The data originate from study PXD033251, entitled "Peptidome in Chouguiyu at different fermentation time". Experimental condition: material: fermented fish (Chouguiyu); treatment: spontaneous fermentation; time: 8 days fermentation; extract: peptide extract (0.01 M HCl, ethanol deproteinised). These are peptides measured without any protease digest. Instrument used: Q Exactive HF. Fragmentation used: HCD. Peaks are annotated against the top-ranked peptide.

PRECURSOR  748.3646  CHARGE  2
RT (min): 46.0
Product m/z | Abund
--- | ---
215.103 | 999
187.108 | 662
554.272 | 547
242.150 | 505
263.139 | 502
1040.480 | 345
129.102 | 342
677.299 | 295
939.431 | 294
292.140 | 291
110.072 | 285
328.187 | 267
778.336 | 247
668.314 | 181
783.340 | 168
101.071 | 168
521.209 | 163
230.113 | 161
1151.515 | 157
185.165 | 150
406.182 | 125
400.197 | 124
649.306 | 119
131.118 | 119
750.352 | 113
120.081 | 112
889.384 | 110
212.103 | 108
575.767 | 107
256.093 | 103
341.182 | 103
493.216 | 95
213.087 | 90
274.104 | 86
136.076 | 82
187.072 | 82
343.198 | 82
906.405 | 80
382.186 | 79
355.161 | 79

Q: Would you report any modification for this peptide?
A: The answer is no.

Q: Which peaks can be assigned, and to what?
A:
y2+: 263.14
y3+: 400.20
y5+: 554.27
y6+: 668.31
y7+: 783.34
y9+: 939.43
y10+: 1040.48
b2+: 215.10
b3+: 328.19
y3-H2O+: 382.19
y11-NH3+: 1151.52
y11-H2O++: 575.77
a2+: 187.11
int. NP: 212.10
int. QT: 230.11
int. IQ: 242.15
int. PGH: 292.14
int. IQT: 343.20
int. NPGH: 406.18
imm(Q): 101.07
imm(H): 110.07
imm(F): 120.08

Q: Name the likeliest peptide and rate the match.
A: DVIQTGVDNPGHPF - 99%

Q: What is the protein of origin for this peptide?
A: creatine kinase (C7ASM1), residues 55 to 68.

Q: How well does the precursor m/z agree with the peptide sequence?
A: The theoretical value, m/z 748.3624, yields a relative error of +2.9 ppm.

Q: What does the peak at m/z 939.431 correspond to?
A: m/z 939.431 is due to y9+, that is, the last 9 residues (GVDNPGHPF), charge 1+.

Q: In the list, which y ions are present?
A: y2, y3, y5, y6, y7, y9 and y10.